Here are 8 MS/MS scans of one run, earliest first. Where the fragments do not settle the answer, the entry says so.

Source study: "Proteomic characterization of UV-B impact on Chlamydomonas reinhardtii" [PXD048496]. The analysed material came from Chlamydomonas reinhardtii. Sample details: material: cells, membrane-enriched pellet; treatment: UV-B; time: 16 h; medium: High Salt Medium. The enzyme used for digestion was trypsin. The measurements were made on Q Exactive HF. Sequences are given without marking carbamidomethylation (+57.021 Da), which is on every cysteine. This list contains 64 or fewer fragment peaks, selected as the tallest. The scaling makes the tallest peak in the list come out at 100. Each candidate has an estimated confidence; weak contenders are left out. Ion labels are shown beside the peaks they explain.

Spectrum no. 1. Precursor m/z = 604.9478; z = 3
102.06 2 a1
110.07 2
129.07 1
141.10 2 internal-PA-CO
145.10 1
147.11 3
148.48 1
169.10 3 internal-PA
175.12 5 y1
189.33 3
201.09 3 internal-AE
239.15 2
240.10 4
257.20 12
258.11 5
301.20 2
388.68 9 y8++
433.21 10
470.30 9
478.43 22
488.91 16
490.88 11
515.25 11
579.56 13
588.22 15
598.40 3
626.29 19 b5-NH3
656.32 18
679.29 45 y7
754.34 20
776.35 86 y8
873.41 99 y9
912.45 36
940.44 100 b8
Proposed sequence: ELERDPAEPPSTSGGDR (confidence 90%)
Chemical formula: C73H117N23O31 | Calculated mass: 1811.8286 Da | Share of listed intensity explained: 63% | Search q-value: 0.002 | Order taken from the database: E1-E8, S11-D16

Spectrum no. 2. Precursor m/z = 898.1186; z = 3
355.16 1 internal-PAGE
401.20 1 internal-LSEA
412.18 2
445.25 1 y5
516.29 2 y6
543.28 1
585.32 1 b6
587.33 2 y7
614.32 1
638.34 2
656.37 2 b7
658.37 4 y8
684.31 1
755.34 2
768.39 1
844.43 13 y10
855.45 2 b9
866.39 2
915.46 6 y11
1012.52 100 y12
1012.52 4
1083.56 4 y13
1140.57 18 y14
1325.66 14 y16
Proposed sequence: ILSEAAAAQAAGQGQGQGAPAGEAAAAAGAR (confidence 90%)
Chemical formula: C110H182N38O41 | Calculated mass: 2691.3325 Da | Share of listed intensity explained: 91% | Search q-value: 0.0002 | Order taken from the database: I1-A6, A8-Q9, A10-Q15, G16-Q17, G22-E23, A27-R31

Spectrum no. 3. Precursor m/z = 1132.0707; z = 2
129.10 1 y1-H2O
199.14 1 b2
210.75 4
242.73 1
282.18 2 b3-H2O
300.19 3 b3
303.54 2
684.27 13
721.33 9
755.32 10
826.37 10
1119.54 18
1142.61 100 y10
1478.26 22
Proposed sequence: VVTIDSYEDVPENDEVALKK (confidence 60%)

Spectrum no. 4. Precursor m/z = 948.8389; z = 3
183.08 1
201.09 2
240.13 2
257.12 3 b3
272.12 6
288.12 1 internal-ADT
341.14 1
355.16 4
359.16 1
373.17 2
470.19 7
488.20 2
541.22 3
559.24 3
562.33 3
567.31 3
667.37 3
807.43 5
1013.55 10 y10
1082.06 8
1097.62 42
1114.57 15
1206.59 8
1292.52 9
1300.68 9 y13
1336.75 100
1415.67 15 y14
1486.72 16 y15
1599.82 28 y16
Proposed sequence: AGQISGAVPTLHIIADADTGGGNVLNVQR (confidence 60%)

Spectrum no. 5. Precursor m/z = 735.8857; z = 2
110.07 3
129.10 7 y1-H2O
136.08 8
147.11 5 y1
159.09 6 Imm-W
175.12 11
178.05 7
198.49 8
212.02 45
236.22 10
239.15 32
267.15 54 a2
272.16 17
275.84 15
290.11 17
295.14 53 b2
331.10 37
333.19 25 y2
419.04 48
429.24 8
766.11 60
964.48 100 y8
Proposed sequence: FFVLSQTDSLWK (confidence 90%)
Chemical formula: C71H103N15O19 | Calculated mass: 1469.7555 Da | Share of listed intensity explained: 43% | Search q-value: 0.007 | Order taken from the database: V3-L4, S5-L10

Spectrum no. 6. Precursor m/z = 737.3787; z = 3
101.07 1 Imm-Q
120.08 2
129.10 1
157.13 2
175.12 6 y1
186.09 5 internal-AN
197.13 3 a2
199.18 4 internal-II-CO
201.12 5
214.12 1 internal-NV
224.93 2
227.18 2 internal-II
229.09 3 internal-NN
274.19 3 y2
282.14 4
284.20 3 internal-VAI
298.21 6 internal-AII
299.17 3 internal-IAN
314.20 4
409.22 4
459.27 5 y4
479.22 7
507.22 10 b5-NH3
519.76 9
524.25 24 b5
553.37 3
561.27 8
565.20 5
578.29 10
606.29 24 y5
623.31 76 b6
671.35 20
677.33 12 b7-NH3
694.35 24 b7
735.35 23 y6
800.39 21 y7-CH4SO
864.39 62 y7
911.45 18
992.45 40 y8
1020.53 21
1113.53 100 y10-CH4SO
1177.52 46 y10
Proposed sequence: [-17.0265]-QIANNVAIIIGQQEEM[+15.9949]NAVR (confidence 99%)
Chemical formula: C93H156N28O32S | Calculated mass: 2209.1161 Da | Share of listed intensity explained: 80% | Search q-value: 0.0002 | Order taken from the database: Q1-N5, G11-Q12, N17-A18

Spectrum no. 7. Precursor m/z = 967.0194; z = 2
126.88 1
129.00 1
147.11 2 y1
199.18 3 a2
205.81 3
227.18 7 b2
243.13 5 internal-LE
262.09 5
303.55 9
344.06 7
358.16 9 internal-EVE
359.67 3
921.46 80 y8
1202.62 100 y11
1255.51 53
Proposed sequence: LLEVEFPALPTNIDAYK (confidence 90%)
Chemical formula: C91H141N19O27 | Calculated mass: 1932.0244 Da | Share of listed intensity explained: 72% | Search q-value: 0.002 | Order taken from the database: E3-F6, P7-L9, P10-Y16

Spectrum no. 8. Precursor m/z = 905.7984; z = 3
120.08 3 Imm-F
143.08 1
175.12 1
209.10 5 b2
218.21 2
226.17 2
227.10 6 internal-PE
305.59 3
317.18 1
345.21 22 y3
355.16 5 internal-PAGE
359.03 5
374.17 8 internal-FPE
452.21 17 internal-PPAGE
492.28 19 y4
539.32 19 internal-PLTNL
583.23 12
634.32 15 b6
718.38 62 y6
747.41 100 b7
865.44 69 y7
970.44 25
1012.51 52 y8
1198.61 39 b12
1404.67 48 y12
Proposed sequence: AHPLTNLPPAGEISTGFFFPEFPTK (confidence 90%)
Chemical formula: C130H187N29O35 | Calculated mass: 2714.3744 Da | Share of listed intensity explained: 90% | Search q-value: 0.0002 | Order taken from the database: A1-H2, P3-N6, P8-E12, S14-F17, P20-E21, P23-K25